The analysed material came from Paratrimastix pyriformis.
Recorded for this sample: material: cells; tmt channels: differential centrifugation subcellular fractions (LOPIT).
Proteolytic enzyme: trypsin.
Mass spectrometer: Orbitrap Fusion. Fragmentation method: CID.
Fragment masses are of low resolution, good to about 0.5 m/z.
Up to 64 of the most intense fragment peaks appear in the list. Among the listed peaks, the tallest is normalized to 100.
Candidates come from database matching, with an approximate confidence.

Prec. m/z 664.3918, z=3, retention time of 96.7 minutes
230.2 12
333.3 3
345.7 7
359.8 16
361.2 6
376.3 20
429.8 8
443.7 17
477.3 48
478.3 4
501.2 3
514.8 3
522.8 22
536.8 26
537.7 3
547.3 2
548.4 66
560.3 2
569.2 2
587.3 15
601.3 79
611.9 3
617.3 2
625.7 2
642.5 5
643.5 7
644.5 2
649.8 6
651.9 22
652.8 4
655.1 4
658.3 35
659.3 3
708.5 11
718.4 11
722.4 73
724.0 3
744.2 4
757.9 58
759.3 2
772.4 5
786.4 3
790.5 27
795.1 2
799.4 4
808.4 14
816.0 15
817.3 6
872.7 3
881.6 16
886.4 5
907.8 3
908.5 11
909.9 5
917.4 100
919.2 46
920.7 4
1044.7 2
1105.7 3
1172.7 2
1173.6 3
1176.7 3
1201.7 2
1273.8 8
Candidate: [+229.1629]-MK[+229.1629]PAWEELATK[+229.1629]
Reliability: almost certain, 99%
Mods: a TMT 6/10/11-plex tag on the N-terminus, a TMT 6/10/11-plex tag on K2 and a TMT 6/10/11-plex tag on K11 | Molecular formula: C83[13C]12H154N17[15N]3O23S | Monoisotopic mass: 1990.1530 Da | Precursor error: +0.3 ppm | Bonds covered: 9 of 10 | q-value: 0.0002 | Source protein: Thioredoxin domain-containing protein (PAPYR_6745, A0ABQ8UJ37) | Protein's organism: Paratrimastix pyriformis
Peak identities:
333.3  a1
359.8  b2++
361.2  b1
376.3  y1
443.7  b4++
477.3  y2
478.3  y2 iso1
536.8  b5++
548.4  y3
601.3  b6++
643.5  y4-H2O
658.3  precursor-H2O+++
718.4  b2
722.4  b8++
757.9  b9++
790.5  y5
808.4  b10++
816.0  y10++
886.4  b4
1105.7  y7
1176.7  y8
1201.7  b6
1273.8  y9